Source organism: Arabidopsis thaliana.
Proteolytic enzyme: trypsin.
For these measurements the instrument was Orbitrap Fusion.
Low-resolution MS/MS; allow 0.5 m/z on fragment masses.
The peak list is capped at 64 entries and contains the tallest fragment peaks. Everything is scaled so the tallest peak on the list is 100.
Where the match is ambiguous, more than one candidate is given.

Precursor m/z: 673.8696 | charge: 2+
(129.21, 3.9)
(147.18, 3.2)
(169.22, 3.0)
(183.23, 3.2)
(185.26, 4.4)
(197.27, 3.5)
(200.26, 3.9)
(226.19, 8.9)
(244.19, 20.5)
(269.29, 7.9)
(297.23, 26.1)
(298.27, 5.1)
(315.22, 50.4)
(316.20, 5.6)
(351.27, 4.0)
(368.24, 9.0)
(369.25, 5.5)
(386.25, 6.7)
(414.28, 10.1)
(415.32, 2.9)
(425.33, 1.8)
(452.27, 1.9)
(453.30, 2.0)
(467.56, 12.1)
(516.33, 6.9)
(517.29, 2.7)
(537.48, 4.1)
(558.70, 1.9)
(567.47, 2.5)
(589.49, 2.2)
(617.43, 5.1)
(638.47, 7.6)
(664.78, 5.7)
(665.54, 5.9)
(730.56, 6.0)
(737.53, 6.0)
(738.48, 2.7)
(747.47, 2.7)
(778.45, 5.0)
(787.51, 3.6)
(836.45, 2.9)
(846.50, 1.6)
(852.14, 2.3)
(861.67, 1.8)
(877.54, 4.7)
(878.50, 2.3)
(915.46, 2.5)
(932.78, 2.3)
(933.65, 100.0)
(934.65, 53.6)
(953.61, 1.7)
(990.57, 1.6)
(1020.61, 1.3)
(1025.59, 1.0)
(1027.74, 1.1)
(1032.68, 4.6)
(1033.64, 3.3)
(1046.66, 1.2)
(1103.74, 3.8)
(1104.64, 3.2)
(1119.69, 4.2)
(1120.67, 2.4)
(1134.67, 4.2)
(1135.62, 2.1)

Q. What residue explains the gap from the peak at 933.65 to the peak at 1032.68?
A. The spacing comes out at 99.03. That corresponds to valine (V), residue mass 99.07.

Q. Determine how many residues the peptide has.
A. A total of 13 residues.

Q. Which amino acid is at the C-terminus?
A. Lysine, K.

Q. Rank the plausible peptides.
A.
- ENAVPVVTGYLGK 99%

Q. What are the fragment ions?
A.
* 129.21 = y1-H2O
* 147.18 = y1
* 226.19 = b2-H2O
* 244.19 = b2
* 297.23 = b3-H2O
* 315.22 = b3
* 386.25 = a4
* 414.28 = b4
* 415.32 = b4 13C
* 467.56 = y9 2+
* 537.48 = y5
* 638.47 = y6
* 737.53 = y7
* 738.48 = y7 13C
* 933.65 = y9
* 934.65 = y9 13C
* 1032.68 = y10
* 1033.64 = y10 13C
* 1103.74 = y11
* 1104.64 = y11 13C